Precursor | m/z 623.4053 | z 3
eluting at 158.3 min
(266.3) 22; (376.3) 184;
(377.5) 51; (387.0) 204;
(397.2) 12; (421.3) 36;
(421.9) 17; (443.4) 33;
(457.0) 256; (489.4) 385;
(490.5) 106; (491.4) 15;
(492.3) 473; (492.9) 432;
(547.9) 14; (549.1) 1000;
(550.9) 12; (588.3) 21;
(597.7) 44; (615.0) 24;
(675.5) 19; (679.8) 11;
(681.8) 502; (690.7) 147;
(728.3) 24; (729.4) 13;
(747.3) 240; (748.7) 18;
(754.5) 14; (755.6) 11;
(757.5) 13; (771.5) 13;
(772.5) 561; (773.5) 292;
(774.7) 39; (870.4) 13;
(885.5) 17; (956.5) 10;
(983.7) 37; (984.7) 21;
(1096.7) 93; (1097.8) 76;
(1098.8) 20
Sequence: (+229.16)-GVATAVLAALPSVLK(+229.16), secure, 99%
Modifications: a TMT 6/10/11-plex tag on the N-terminus and a TMT 6/10/11-plex tag on K15; Theoretical neutral mass: 1867.1912 Da; Error: +1.5 ppm; Backbone bonds with an ion: 8 of 14; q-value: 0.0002; Residues the ladder does not order: G1-V6, S12-V13
Annotated peaks: 376.3 [y1] | 387.0 [y5++] | 421.3 [b7++] | 443.4 [y6++] | 457.0 [b8++] | 489.4 [y2] | 490.5 [y2 iso1] | 492.3 [b9++] | 549.1 [b10++] | 597.7 [b11++] | 681.8 [b13-H2O++] | 690.7 [b13++] | 728.3 [b6] | 729.4 [b6 iso1] | 747.3 [b14++] | 772.5 [y5] | 773.5 [y5 iso1] | 983.7 [b9] | 984.7 [b9 iso1] | 1096.7 [b10] | 1097.8 [b10 iso1]

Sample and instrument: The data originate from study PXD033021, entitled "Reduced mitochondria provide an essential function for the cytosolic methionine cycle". Sample source (organism): Paratrimastix pyriformis. The sample: material: cells; tmt channels: differential centrifugation subcellular fractions (LOPIT). Proteins were subjected to digestion with trypsin. Spectra were recorded on Orbitrap Fusion using CID fragmentation. Low-resolution MS/MS; allow 0.5 m/z on fragment masses.